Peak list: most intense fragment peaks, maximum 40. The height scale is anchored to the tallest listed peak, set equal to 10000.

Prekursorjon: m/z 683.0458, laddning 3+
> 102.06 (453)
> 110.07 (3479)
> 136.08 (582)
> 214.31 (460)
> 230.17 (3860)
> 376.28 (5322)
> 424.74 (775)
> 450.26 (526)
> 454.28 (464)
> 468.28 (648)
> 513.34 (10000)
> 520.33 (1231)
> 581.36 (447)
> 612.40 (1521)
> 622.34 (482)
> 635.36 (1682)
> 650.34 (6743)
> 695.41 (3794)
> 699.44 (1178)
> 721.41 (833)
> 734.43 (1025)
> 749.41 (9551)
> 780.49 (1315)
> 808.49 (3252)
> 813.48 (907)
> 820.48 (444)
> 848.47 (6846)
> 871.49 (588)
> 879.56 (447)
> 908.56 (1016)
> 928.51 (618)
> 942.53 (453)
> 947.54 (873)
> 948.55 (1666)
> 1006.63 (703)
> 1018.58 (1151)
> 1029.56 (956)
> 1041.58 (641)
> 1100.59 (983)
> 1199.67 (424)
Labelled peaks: 376.28 -> y1 +K(+229.16), 513.34 -> y2 +H, 612.40 -> y3 +V, 699.44 -> y4 +S, 813.48 -> y5 +N, 942.53 -> y6 +E, 1029.56 -> y7 +S, 1100.59 -> y8 +A, 1199.67 -> y9 +V, 450.26 -> b2 +(+229.16)-GY, 650.34 -> b4 +AE, 749.41 -> b5 +V, 848.47 -> b6 +V, 947.54 -> b7 +V, 1018.58 -> b8 +A, 622.34 -> a4, 721.41 -> a5, 820.48 -> a6, 102.06 -> imm. E, 110.07 -> imm. H, 136.08 -> imm. Y, 230.17 -> intact tag
Sequences that fit:
  (+229.16)-GYAEVVVASENSVHK(+229.16) (near certain, 99%)
Mass error: +0.2 ppm
Intensity explained: 73%
Backbone bonds with an ion: 12 of 14
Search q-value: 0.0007
Protein match: Cleavage and polyadenylation specificity factor subunit 7 (CPSF7, Q8N684)
Location: 126-140
Species: Homo sapiens
Measured neutral mass: 2046.116 Da
Residues the ladder does not order: G1-Y2, A3-E4

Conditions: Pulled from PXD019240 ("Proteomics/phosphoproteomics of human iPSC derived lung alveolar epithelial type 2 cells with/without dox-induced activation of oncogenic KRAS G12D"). Species: Homo sapiens. Experimental condition: strain: iPSC line with NKX2-1 GFP and SFTPC tdTomato reporters; material: iPSC-derived alveolar epithelial type 2 cells; genotype: doxycycline-inducible KRAS G12D in AAVS1; extract: whole proteome; tmt mix: doxycycline vs vehicle. Cleavage enzyme: trypsin. Recorded on Q Exactive HF-X. Fragment m/z values are singly charged equivalents where a charge could be assigned, and as recorded otherwise.